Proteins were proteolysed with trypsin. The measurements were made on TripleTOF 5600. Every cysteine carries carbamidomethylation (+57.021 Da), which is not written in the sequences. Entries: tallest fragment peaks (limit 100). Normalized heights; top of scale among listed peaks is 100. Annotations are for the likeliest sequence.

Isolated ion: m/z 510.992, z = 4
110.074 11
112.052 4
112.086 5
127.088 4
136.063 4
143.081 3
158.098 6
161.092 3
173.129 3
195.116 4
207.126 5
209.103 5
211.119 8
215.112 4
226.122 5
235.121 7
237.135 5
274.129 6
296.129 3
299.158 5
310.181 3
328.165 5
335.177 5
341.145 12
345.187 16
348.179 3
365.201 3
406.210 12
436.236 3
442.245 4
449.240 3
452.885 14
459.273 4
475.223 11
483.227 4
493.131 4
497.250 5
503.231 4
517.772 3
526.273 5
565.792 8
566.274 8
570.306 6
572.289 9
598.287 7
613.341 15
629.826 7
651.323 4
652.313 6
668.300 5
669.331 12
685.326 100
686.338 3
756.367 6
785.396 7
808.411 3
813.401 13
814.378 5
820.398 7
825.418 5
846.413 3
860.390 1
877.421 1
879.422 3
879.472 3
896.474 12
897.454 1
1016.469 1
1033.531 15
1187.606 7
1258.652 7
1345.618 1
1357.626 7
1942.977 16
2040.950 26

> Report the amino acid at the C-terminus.
Arginine (R)

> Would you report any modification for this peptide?
Yes. Modification list: phosphorylation on S15.

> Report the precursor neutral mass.
(m/z − 1.00728) × 4 = 2039.939 Da.

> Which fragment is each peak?
immonium H 110.07, immonium R-NH3 112.09, a2+ 161.09, internal-PP 195.12, internal-PH-CO 207.13, internal-HA 209.10, y2-NH3+ 215.11, internal-PQ 226.12, internal-PH 235.12, b3-NH3+ 328.17, y7-H3PO4++ 335.18, b3+ 345.19, y4+ 406.21, b4+ 442.25, y13+++ 452.89, y5-H3PO4+ 475.22, internal-RPQD 497.25, y11-H3PO4++ 565.79, b5+ 570.31, y6-H3PO4+ 572.29, y13-H3PO4++ 629.83, b6-NH3+ 668.30, y7-H3PO4+ 669.33, b6+ 685.33, b13++ 686.34, b7+ 756.37, a8+ 785.40, b8+ 813.40, y8-H3PO4+ 825.42, y9-H3PO4+ 896.47, y10-H3PO4+ 1033.53, y12-H3PO4+ 1187.61, y13-H3PO4+ 1258.65, prec+ 2040.95

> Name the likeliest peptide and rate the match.
STRPQDAGPHARPPS[+79.9663]SSGR [0.85]; else STRPQDAGPHARPPSSS[+79.9663]GR [0.05]; else STRPQDAGPHARPPSS[+79.9663]SGR [0.05]

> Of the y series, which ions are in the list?
y4 and y13.

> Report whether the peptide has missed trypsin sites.
No, none.

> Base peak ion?
Ion b6+ is the peak at m/z 685.326: the first 6 residues (STRPQD), charge 1+.